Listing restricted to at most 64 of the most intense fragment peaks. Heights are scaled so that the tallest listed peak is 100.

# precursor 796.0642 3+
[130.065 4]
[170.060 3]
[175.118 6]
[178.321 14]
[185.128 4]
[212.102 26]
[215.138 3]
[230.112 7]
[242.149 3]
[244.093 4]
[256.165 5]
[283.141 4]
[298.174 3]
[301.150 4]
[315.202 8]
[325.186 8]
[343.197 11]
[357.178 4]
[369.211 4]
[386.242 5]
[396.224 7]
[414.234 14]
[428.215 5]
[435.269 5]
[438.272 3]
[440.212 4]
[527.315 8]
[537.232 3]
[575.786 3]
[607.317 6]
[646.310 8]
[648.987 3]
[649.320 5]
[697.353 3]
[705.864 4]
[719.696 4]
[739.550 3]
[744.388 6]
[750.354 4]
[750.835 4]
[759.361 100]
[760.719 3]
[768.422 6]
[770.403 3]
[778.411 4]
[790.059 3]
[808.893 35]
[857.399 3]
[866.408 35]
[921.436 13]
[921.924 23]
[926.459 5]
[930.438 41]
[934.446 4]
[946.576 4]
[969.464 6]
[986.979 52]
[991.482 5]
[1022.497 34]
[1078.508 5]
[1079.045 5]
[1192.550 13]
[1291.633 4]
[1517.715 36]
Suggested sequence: ASALALQDVPEVNSGW(kyn)HGDFIR - good
Modifications: oxidation to kynurenine on W16 | Formula: C105H160N30O34 | Precursor mass error: -0.2 ppm | Matched intensity: 87% | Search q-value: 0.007 | Neutral mass: 2385.171 Da
Marked peaks:
* 175.118 = y1
* 435.269 = y3
* 607.317 = y5
* 744.388 = y6
* 934.446 = y7
* 991.482 = y8
* 1078.508 = y9
* 1192.550 = y10
* 1291.633 = y11
* 646.310 = y11++
* 1517.715 = y13
* 759.361 = y13++
* 808.893 = y14++
* 866.408 = y15++
* 930.438 = y16++
* 986.979 = y17++
* 1022.497 = y18++
* 1079.045 = y19++
* 719.696 = y19+++
* 230.112 = b3
* 343.197 = b4
* 414.234 = b5
* 527.315 = b6
* 770.403 = b8
* 750.354 = y13-H2O++
* 857.399 = y15-H2O++
* 921.436 = y16-H2O++
* 921.924 = y16-NH3++
* 212.102 = b3-H2O
* 325.186 = b4-H2O
* 396.224 = b5-H2O
* 315.202 = a4
* 386.242 = a5
* 790.059 = precursor-H2O+++
* 185.128 = internal-AL
* 242.149 = internal-LQ
* 244.093 = internal-QD
* 256.165 = internal-ALA
* 283.141 = internal-VNS-H2O
* 301.150 = internal-VNS
* 357.178 = internal-LQD
* 428.215 = internal-ALQD
* 440.212 = internal-QDVP

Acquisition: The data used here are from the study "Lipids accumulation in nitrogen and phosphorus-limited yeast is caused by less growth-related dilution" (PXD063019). Organisms in this study: Yarrowia lipolytica and Rhodotorula toruloides. The sample: strain: IFO0880; material: cells; method: label-free data-dependent acquisition, Orbitrap Fusion Lumos. Protein cleavage by trypsin. The fragmentation method was HCD.